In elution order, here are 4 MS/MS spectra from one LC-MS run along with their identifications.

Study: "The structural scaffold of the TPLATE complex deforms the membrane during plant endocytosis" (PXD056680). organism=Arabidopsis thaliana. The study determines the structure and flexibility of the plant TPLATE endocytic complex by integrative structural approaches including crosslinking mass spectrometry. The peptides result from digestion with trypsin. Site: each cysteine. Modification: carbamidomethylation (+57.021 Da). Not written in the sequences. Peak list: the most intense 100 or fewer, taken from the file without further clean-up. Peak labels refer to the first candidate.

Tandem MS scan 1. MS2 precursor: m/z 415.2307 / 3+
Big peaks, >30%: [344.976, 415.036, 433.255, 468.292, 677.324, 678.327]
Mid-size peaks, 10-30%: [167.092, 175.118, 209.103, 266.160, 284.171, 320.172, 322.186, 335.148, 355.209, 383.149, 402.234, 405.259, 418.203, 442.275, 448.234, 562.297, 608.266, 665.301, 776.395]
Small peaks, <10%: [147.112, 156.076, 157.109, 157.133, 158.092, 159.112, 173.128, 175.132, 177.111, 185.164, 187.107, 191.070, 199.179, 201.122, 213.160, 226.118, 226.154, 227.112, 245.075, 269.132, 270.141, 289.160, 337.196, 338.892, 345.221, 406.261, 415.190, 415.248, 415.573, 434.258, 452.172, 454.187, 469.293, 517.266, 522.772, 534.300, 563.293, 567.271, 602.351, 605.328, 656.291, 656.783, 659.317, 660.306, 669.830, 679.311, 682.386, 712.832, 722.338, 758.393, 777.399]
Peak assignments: 147.112 (y1+ +K); 284.171 (y2+ +H); 355.209 (y3+ +A); 468.292 (y4+ +I); 682.386 (y6+ +DV); 320.172 (b2+ +RY); 433.255 (b3+ +L); 562.297 (b4+ +E); 677.324 (b5+ +D); 776.395 (b6+ +V); 266.160 (y2-H2O+); 337.196 (y3-H2O+); 659.317 (b5-H2O+); 405.259 (a3+); 534.300 (a4+); 185.164 (internal VI-CO); 209.103 (internal AH); 213.160 (internal VI); 245.075 (internal ED); 322.186 (internal IAH); 406.261 (a3+ iso1); 434.258 (b3+ iso1); 469.293 (y4+ iso1); 678.327 (b5+ iso1); 777.399 (b6+ iso1)
Assignment: RYLEDVIAHK, confident
Monoisotopic mass: 1242.6721 Da | Precursor mass error: -1.4 ppm | Order not fixed by the main ion series: R1-Y2

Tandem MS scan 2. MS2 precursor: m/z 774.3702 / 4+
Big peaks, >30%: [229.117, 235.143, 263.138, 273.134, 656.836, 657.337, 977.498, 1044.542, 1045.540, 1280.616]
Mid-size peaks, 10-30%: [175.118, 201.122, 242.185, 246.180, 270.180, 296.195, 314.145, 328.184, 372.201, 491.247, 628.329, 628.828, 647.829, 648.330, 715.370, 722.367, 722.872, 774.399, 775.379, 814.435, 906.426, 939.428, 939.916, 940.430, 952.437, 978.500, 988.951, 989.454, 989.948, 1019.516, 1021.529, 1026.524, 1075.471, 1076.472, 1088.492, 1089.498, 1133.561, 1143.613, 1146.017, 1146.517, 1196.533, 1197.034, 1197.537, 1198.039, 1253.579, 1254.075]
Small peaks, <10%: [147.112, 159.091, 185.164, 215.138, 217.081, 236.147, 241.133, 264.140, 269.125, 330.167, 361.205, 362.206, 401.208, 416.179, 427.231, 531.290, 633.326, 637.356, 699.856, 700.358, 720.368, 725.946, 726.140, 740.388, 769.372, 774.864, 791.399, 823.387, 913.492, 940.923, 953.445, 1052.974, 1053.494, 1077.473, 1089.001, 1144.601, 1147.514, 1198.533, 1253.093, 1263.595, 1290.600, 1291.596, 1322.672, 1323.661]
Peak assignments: 147.112 (y1+ +K); 246.180 (y2+ +V); 361.205 (y3+ +D); 1075.471 (y9+); 1290.600 (y11+ +SK); 939.428 (y16++); 988.951 (y17++ +V); 1052.974 (y18++ +Q); 1088.492 (y19++ +A); 1146.017 (y20++ +D); 1196.533 (y21++ +T); 1253.093 (y22++ +L); 263.138 (b2+ +YV); 362.206 (b3+ +V); 491.247 (b4+ +E); 235.143 (a2+); 328.184 (internal VVE); 330.167 (internal LTD); 416.179 (internal TDAQ); 427.231 (internal SKPN); 236.147 (a2+ iso1); 264.140 (b2+ iso1); 989.454 (y17++ iso1); 989.948 (y17++ iso2); 1076.472 (y9+ iso1); 1077.473 (y9+ iso2); 1089.001 (y19++ iso1); 1089.498 (y19++ iso2); 1146.517 (y20++ iso1); 1197.034 (y21++ iso1); 1197.537 (y21++ iso2); 1198.039 (y21++ iso3); 1291.596 (y11+ iso1)
Assignment: YVVEVLTDAQVYSEHASKPNIDCDDVK, confident
Monoisotopic mass: 3093.4601 Da | Precursor mass error: -2.7 ppm | Protein: Transcription initiation factor TFIID subunit 9 (TAF9, Q9SYH2) | Organism: Arabidopsis thaliana | Order not fixed by the main ion series: Y1-V2, Y12-A16, S17-K18, P19-D24

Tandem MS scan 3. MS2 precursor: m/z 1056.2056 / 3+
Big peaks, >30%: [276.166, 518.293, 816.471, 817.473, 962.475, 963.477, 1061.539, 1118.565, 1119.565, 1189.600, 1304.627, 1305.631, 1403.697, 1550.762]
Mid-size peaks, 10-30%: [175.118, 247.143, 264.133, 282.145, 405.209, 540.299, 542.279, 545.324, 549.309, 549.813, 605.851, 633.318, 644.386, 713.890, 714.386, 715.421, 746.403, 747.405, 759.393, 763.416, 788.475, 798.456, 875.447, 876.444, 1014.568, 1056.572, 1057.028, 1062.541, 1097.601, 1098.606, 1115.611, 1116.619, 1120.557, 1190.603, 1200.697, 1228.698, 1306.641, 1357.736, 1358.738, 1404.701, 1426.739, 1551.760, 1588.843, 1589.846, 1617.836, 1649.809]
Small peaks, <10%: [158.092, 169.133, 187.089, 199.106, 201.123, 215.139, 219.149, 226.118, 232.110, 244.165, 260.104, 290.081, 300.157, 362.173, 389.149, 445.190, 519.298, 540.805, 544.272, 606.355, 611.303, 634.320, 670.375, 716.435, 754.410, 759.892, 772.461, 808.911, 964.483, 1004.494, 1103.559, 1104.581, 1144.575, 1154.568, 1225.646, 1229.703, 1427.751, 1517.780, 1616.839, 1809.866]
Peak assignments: 175.118 (y1+ +R); 276.166 (y2+ +T); 405.209 (y3+ +E); 518.293 (y4+ +I); 633.318 (y5+ +D); 746.403 (y6+ +I); 875.447 (y7+ +E); 962.475 (y8+ +S); 1061.539 (y9+ +V); 1118.565 (y10+ +G); 1189.600 (y11+ +A); 1304.627 (y12+ +D); 1403.697 (y13+ +V); 1550.762 (y14+ +F); 1809.866 (y16+ +CV); 545.324 (b4+); 644.386 (b5+ +V); 715.421 (b6+ +A); 816.471 (b7+ +T); 1014.568 (b9+ +PT); 1115.611 (b10+ +T); 1228.698 (b11+ +I); 1357.736 (b12+ +E); 1517.780 (b13+ +C); 759.393 (b13++); 1616.839 (b14+ +V); 158.092 (y1-NH3+); 798.456 (b7-H2O+); 1097.601 (b10-H2O+); 549.309 (b10-H2O++); 605.851 (b11-H2O++); 670.375 (b12-H2O++); 788.475 (a7+); 1588.843 (a14+); 199.106 (internal TP); 215.139 (internal TI); 219.149 (internal FV-CO); 232.110 (internal CV-CO); 247.143 (internal FV); 260.104 (internal CV); 282.145 (internal TPT-H2O); 290.081 (internal EC); 300.157 (internal TPT); 362.173 (internal FVD); 389.149 (internal ECV); 445.190 (internal SEID); 542.279 (internal PTTIE); 519.298 (y4+ iso1); 549.813 (b10-H2O++ iso1); 606.355 (b11-H2O++ iso1); 634.320 (y5+ iso1); 747.405 (y6+ iso1); 759.892 (b13++ iso1); 817.473 (b7+ iso1); 876.444 (y7+ iso1); 963.477 (y8+ iso1); 964.483 (y8+ iso2); 1062.541 (y9+ iso1); 1098.606 (b10-H2O+ iso1); 1116.619 (b10+ iso1); 1119.565 (y10+ iso1); 1190.603 (y11+ iso1); 1229.703 (b11+ iso1); 1305.631 (y12+ iso1); 1306.641 (y12+ iso2); 1358.738 (b12+ iso1); 1404.701 (y13+ iso1); 1551.760 (y14+ iso1); 1589.846 (a14+ iso1); 1617.836 (b14+ iso1)
Assignment: RQLFVATPTTIECVFVDAGVSEIDIETR, confident
Monoisotopic mass: 3165.6016 Da | Precursor mass error: -2.1 ppm | Order not fixed by the main ion series: R1-F4, P8-T9

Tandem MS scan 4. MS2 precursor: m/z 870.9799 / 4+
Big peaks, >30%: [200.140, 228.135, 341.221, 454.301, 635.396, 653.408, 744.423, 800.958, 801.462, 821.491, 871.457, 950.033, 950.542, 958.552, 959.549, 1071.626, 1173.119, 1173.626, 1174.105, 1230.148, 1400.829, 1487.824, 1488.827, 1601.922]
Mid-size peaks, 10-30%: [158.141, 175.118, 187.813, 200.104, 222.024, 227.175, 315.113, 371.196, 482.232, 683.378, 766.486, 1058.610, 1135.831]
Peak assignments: 175.118 (y1+ +R); 635.396 (y5+); 821.491 (y7+ +SV); 958.552 (y8+ +H); 1071.626 (y9+ +I); 1487.824 (y13+); 744.423 (y13++); 800.958 (y14++ +L); 950.033 (y17++ +GQI); 1173.119 (y21++); 228.135 (b2+ +NL); 341.221 (b3+ +L); 454.301 (b4+ +L); 653.408 (b6+ +AQ); 766.486 (b7+ +I); 200.140 (a2+); 200.104 (internal AQ); 227.175 (internal LL); 371.196 (internal QIE); 801.462 (y14++ iso1); 950.542 (y17++ iso1); 959.549 (y8+ iso1); 1173.626 (y21++ iso1); 1488.827 (y13+ iso1)
Assignment: NLLLAQIEQLCANTGQILSSELIHSVLSFLR, fairly confident
Monoisotopic mass: 3479.8810 Da | Precursor mass error: +2.7 ppm | Order not fixed by the main ion series: N1-L2, A5-Q6, E8-L10, C11-T14, G15-I17, S19-L22, S25-V26, L27-L30